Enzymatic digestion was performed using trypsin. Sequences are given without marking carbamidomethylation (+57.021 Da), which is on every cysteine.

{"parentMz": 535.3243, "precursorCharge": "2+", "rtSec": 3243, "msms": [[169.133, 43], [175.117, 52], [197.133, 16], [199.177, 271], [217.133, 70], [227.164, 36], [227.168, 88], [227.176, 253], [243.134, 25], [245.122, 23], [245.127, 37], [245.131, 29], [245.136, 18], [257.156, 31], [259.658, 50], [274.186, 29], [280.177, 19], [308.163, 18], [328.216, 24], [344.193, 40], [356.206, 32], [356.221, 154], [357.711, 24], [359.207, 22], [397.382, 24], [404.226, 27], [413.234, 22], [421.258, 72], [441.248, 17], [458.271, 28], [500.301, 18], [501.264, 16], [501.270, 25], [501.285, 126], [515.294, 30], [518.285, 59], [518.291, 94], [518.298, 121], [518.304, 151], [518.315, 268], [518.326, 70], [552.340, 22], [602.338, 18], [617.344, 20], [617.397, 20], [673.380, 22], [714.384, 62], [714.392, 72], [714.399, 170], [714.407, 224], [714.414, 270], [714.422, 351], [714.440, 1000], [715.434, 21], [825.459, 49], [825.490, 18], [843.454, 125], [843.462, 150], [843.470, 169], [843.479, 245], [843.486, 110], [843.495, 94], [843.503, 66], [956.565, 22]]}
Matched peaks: 175.117 = y1 +R | 274.186 = y2 +V | 421.258 = y3 +F | 518.304 = y4 +P | 259.658 = y4^2+ | 714.422 = y6 +PV | 843.470 = y7 +E | 956.565 = y8 +L | 227.176 = b2 +LL | 356.221 = b3 +E | 552.340 = b5 +PV | 257.156 = y2-NH3 | 404.226 = y3-NH3 | 500.301 = y4-H2O | 501.285 = y4-NH3 | 825.459 = y7-H2O | 413.234 = y7-H2O^2+ | 199.177 = a2 | 441.248 = internal PVPF
Top hit: LLEPVPFVR - 99%
Monoisotopic mass: 1068.6332 Da
Cleavages seen: 7 of 8
Order not shown by the fragments: P4-V5